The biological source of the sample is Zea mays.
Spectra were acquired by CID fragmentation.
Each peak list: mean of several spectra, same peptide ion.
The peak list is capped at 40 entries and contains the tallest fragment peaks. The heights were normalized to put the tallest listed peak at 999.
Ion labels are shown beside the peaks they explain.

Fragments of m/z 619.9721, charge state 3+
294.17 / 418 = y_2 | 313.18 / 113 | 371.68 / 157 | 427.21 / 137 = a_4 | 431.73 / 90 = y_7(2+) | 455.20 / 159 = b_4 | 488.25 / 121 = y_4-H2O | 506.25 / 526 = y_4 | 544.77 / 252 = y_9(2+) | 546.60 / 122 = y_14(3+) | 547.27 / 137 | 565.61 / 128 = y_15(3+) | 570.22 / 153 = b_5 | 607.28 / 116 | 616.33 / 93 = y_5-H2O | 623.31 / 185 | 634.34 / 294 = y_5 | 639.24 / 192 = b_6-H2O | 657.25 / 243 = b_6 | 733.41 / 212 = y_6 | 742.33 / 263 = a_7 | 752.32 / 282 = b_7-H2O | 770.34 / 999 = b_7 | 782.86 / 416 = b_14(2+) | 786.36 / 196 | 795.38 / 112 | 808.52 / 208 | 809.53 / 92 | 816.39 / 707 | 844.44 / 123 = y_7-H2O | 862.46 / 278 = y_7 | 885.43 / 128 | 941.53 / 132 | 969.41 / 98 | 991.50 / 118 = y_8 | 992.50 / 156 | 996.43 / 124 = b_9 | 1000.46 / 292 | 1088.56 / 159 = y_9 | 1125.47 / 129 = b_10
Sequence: YGPHDSLPEEVKPDFK
Conf.: 99%
Other candidates: -
Modifications: none
Chemical formula: C85H124N20O27
Calculated mass: 1856.8945 Da
Residues whose order the peaks leave open: P3-H4, P13-D14, F15-K16